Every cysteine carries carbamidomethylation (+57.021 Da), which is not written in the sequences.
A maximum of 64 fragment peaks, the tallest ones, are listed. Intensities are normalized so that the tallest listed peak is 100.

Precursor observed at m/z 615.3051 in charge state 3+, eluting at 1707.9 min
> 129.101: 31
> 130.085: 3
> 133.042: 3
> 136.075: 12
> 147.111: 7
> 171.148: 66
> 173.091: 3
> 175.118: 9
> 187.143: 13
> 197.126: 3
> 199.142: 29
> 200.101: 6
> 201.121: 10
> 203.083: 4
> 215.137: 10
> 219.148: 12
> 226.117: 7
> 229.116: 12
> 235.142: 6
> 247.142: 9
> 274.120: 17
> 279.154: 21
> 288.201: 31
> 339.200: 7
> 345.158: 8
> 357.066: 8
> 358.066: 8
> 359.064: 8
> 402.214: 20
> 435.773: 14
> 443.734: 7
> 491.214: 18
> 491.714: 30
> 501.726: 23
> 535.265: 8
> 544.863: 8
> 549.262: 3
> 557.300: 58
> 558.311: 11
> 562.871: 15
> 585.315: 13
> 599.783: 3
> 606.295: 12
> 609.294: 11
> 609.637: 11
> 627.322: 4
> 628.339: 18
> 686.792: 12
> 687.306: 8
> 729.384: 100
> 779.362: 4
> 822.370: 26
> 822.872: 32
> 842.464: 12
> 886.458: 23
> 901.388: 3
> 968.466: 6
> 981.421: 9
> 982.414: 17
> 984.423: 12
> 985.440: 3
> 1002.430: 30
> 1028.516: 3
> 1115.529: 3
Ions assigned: y1 = 175.118, y2 = 288.201, y5 = 557.300, y5++ = 279.154, y6 = 628.339, y7 = 729.384, y8 = 842.464, y11++ = 609.294, b3 = 402.214, b5 = 627.322, b7 = 901.388, b8 = 1002.430, b8++ = 501.726, b9 = 1115.529, b8-H2O = 984.423, b9-H2O++ = 549.262, b10-H2O++ = 599.783, precursor-NH3+++ = 609.637, int. APG = 226.117, C(cam) immonium = 133.042
Sequence: KLCPQCNTITAPGDLR
Reliability: confident, 99%
Other candidates: none close
Formula: C76H130N24O25S2
Mass error: -7.9 ppm
Bonds covered: 9 of 15
Protein: E3 ubiquitin-protein ligase RNF220 (RNF220, Q5VTB9)
Protein's organism: Homo sapiens
Neutral mass: 1842.893 Da

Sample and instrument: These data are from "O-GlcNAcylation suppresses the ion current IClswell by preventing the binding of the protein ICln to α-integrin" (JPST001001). Species of origin: Homo sapiens. The protease used was trypsin. The mass spectrometer used for acquisition was Q Exactive.